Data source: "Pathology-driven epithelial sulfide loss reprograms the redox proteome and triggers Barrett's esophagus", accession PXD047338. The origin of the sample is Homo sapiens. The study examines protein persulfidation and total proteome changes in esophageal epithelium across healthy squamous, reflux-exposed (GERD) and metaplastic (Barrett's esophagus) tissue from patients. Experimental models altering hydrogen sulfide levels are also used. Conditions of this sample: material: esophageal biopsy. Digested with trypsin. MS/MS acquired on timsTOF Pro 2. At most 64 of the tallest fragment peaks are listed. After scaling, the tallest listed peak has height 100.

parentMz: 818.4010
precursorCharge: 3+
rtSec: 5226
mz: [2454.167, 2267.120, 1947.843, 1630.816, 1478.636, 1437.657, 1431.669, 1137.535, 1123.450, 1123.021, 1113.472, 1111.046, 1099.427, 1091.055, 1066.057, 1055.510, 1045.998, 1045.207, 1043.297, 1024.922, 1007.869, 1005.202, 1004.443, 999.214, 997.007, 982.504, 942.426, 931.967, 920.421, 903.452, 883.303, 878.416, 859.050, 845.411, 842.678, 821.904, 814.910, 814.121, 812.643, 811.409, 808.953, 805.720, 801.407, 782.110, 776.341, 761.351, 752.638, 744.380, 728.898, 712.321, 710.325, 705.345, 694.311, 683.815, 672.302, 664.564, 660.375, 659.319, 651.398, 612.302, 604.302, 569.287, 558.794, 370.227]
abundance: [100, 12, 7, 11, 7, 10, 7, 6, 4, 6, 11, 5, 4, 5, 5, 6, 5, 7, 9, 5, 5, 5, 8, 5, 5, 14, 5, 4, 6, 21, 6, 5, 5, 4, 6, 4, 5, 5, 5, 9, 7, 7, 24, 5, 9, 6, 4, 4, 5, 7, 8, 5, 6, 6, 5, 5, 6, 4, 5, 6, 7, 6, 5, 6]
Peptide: SFQQLTM(+15.99)EKEQALADLNSVER 90%
Elemental formula: C103H169N29O38S | Theoretical neutral mass: 2452.1904 Da | Precursor mass error: -3.8 ppm | Intensity explained: 18% | Backbone bonds with an ion: 8 of 20 | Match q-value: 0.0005 | Organism: Homo sapiens | Observed mass: 2452.181 Da | Residues whose order the peaks leave open: S1-Q3, Q4-L5, E8-Q11, D15-R21
What each peak is: y14²⁺ at 801.407; y8 at 903.452; b12 at 1437.657; b14²⁺ at 811.409; b12-H2O²⁺ at 710.325; b5 at 604.302; b11²⁺ at 683.815; b6 at 705.345; y18²⁺ at 1045.998